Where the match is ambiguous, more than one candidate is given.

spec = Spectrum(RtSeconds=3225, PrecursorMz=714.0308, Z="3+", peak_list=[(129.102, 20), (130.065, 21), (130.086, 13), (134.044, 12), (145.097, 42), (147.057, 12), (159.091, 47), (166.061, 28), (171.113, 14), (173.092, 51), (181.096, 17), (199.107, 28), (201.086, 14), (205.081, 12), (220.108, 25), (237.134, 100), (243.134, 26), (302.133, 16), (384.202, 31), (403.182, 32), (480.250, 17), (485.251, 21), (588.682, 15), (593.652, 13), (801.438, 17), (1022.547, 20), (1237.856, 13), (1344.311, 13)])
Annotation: 134.044 y1, 205.081 y2, 173.092 b2, 302.133 b3, 403.182 b4, 145.097 a2
Assignment: TAETAELPLREIGVQEPTAD 90%
Elemental formula: C91H150N24O35
Monoisotopic mass: 2139.0695 Da
Mass error: +0.5 ppm
Intensity explained: 24%
Backbone bonds with an ion: 5 of 19
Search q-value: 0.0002

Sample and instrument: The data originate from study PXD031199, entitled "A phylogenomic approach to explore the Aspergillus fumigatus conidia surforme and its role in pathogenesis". Trypsin shaving of the conidial surface of four Aspergillus species (A. fumigatus, A. fischeri, A. oerlinghausenensis, A. lentulus) in resting and swollen (4 h germinated) conidia. The aim is to find surface proteins unique to A. fumigatus. Three biological replicates per species. Conditions of this sample: material: conidial surface peptides (trypsin shaving); medium: potato dextrose agar. Protease used: trypsin. The data come from Q Exactive HF.